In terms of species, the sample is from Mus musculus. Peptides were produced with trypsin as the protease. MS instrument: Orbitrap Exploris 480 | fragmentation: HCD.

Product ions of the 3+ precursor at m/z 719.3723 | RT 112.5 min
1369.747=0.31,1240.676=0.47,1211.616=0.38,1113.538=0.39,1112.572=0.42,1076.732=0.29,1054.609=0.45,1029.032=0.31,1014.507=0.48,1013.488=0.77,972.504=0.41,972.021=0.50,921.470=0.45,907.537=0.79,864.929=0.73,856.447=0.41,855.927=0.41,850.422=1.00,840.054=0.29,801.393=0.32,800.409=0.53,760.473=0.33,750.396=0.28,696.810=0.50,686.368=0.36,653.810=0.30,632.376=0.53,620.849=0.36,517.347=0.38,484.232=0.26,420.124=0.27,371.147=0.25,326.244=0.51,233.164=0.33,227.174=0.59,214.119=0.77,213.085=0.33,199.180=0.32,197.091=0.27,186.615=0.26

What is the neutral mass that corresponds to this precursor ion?
2155.095 Da, calculated as (m/z − 1.00728) × 3.

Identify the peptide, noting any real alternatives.
1. VNTLETEEWFFKDITRK: 99%

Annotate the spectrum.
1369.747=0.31 y10,1240.676=0.47 y9,1211.616=0.38 none,1113.538=0.39 none,1112.572=0.42 none,1076.732=0.29 none,1054.609=0.45 y8,1029.032=0.31 y16^2,1014.507=0.48 none,1013.488=0.77 none,972.504=0.41 none,972.021=0.50 none,921.470=0.45 y14^2,907.537=0.79 y7,864.929=0.73 y13^2,856.447=0.41 none,855.927=0.41 y13-18^2,850.422=1.00 none,840.054=0.29 none,801.393=0.32 none,800.409=0.53 y12^2,760.473=0.33 y6,750.396=0.28 none,696.810=0.50 none,686.368=0.36 none,653.810=0.30 none,632.376=0.53 y5,620.849=0.36 y9^2,517.347=0.38 y4,484.232=0.26 none,420.124=0.27 none,371.147=0.25 none,326.244=0.51 none,233.164=0.33 none,227.174=0.59 none,214.119=0.77 b2,213.085=0.33 none,199.180=0.32 none,197.091=0.27 b2-17,186.615=0.26 none

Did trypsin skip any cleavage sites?
No cut occurred after K12 and R16, so the count is 2.

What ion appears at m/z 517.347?
The ion at m/z 517.347 is y4, corresponding to the last 4 residues (ITRK), charge 1+.